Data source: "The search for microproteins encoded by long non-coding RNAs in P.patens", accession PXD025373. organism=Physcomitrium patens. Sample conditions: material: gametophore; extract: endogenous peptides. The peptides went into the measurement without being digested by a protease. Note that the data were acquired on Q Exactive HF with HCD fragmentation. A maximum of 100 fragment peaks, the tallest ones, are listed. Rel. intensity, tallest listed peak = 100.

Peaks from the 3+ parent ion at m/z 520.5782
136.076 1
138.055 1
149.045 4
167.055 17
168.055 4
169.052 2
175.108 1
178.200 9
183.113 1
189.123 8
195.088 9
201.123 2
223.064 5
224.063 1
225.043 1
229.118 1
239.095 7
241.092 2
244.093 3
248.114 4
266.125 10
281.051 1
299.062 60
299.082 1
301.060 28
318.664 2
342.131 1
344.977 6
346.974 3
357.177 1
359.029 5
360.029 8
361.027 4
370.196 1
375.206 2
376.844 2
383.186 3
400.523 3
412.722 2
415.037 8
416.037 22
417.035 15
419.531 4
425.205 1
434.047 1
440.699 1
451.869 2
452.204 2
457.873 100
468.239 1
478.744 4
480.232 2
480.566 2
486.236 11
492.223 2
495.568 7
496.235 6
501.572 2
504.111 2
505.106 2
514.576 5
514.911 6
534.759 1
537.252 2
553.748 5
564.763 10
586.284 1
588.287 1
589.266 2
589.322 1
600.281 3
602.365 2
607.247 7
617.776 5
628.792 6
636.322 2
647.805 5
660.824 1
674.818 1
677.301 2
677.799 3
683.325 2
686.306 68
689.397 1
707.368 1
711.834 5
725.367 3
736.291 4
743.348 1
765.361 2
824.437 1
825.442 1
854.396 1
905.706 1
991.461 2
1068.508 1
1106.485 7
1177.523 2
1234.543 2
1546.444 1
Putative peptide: HGAPEDEVRHAGDLG
Certainty: secure
Formula: C64H98N22O24 | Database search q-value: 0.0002 | Observed mass: 1558.713 Da
Peak assignments: [(189.123, "y2"), (195.088, "b2"), (244.093, "int(AGD)"), (248.114, "b3-H2O"), (266.125, "b3"), (342.131, "int(PED)"), (357.177, "int(AGDL)"), (412.722, "y8^2+"), (468.239, "y9-H2O^2+"), (492.223, "b5"), (496.235, "b9^2+"), (514.576, "precursor-H2O^3+"), (514.911, "precursor-H2O^3+ isotope"), (534.759, "y10^2+"), (564.763, "b10^2+"), (600.281, "b11^2+"), (607.247, "b6"), (628.792, "b12^2+"), (647.805, "y12^2+"), (677.301, "b13-H2O^2+"), (677.799, "b13-NH3^2+"), (683.325, "y13^2+"), (686.306, "b13^2+"), (711.834, "y14^2+"), (725.367, "y7"), (736.291, "b7"), (824.437, "y8"), (991.461, "b9"), (1068.508, "y10")]